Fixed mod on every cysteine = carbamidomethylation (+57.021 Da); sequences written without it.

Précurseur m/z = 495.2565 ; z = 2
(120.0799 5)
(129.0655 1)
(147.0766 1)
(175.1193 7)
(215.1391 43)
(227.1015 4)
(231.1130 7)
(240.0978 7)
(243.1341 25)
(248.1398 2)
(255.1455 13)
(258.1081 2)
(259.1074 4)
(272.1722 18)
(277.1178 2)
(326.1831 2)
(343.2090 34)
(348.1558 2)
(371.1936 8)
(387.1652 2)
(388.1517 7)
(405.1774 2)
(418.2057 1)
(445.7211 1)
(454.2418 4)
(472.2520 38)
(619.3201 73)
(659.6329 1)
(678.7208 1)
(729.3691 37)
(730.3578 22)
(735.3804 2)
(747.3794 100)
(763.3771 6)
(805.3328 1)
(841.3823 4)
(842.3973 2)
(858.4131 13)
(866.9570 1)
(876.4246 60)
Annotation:
175.1193 → y1 +R
272.1722 → y2 +P
343.2090 → y3 +A
472.2520 → y4 +E
619.3201 → y5 +F
747.3794 → y6 +Q
876.4246 → y7 +E
243.1341 → b2 +IE
371.1936 → b3 +Q
255.1455 → y2-NH3
326.1831 → y3-NH3
454.2418 → y4-H2O
729.3691 → y6-H2O
730.3578 → y6-NH3
858.4131 → y7-H2O
215.1391 → a2
240.0978 → int(EQ-H2O)
258.1081 → int(EQ)
259.1074 → int(FE-H2O)
277.1178 → int(FE)
348.1558 → int(FEA)
387.1652 → int(EQF-H2O)
405.1774 → int(EQF)
120.0799 → immonium F
Sequence: IEQFEAPR (confident, 99%)
Mods: none | Formula: C44H68N12O14 | Theoretical neutral mass: 988.4978 Da | Mass error: +0.7 ppm | Intensity explained: 92% | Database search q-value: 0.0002 | Protein: AN1-type zinc finger protein 1-like (LOC113500129, A0A7E5W7Y8) | Species: Trichoplusia ni | Observed mass: 988.498 Da

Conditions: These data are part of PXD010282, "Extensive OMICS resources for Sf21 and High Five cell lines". The study's record names Spodoptera frugiperda and Trichoplusia ni. Sample details: strain: High Five; material: cells; extract: tryptic peptides, high pH reversed-phase prefractionated; method: MaxQuant Andromeda peak list, HCD FTMS. The proteins were cleaved with trypsin. Where isotope peaks gave a fragment's charge, it was converted to its singly charged m/z.